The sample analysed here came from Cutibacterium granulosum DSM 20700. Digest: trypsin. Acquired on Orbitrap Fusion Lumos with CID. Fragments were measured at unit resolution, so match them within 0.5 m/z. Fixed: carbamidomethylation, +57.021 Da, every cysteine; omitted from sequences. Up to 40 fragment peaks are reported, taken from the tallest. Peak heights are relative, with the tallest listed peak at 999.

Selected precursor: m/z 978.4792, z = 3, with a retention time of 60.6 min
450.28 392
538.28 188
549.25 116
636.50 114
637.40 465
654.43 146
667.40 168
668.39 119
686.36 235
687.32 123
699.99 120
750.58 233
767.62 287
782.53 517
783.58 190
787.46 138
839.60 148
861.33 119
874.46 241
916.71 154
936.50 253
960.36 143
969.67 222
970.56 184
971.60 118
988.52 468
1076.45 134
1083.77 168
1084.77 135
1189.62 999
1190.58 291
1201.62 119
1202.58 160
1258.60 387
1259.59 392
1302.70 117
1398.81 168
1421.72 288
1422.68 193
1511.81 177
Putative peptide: RLGVIGAN[Deamidated]GMIEADIYGN[Deamidated]VNSTHVMGSR
Certainty: 75%
Not ruled out: RLGVIGAN[Deamidated]GMIEADIYGNVN[Deamidated]STHVMGSR (10%); RLGVIGAN[Deamidated]GMIEADIYGNVNSTHVMGSR at M+1 (10%)
Precursor neutral mass: 2932.416 Da
Marked peaks, assuming the first:
450.28 → y4
549.25 → y5
667.40 → b7
686.36 → y6
687.32 → y6 iso1
699.99 → b14++
782.53 → b8
783.58 → b8 iso1
787.46 → y7
839.60 → b9
861.33 → y16++
874.46 → y8
988.52 → y9
1076.45 → y20++
1083.77 → b11
1084.77 → b11 iso1
1202.58 → y11
1259.59 → y12
1398.81 → b14
1422.68 → y13
1511.81 → b15